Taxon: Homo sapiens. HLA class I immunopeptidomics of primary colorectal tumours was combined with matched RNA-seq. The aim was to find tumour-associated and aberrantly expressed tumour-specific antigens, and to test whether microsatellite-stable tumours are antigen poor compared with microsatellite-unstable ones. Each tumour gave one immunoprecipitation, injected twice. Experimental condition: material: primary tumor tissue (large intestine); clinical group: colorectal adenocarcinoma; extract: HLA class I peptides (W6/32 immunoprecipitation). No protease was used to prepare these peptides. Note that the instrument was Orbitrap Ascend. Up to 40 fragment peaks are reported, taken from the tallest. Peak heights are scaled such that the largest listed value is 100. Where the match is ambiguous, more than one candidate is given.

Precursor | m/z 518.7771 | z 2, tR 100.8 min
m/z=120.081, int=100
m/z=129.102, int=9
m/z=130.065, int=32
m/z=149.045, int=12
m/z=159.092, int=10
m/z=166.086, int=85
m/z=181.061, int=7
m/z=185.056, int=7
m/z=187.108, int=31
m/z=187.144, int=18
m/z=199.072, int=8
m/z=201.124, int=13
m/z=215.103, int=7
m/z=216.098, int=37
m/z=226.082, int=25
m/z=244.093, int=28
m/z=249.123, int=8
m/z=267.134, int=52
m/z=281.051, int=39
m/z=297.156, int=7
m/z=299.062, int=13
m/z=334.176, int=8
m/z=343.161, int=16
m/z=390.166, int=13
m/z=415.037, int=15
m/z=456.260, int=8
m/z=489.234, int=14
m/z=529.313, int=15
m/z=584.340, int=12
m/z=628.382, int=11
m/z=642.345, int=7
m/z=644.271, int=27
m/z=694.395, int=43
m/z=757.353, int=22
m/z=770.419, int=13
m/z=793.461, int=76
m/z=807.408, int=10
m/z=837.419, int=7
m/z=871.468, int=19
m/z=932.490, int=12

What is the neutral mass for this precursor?
The neutral mass is 1035.540 Da, from (m/z − 1.00728) × 2.

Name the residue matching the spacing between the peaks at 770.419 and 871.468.
Measured gap 101.049 versus residue mass 101.048: a match to threonine (T).

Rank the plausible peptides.
NEVKLWTF (high, 99%)

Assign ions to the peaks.
Imm-F = 120.081, Imm-W = 159.092, y1 = 166.086, a2 = 216.098, b2-H2O = 226.082, b2 = 244.093, y2-H2O = 249.123, y2 = 267.134, b3 = 343.161, internal-KLWT = 529.313, b5 = 584.340, y5 = 694.395, b6 = 770.419, y6 = 793.461, b7 = 871.468

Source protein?
Actin-histidine N-methyltransferase (SETD3, Q86TU7), residues 422 to 429.

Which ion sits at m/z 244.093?
The ion b2 gives the peak at m/z 244.093; it corresponds to the first 2 residues (NE), charge 1+.

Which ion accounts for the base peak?
What appears at m/z 120.081 is Imm-F, namely the immonium ion of phenylalanine.

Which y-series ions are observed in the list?
y1, y2, y5 and y6.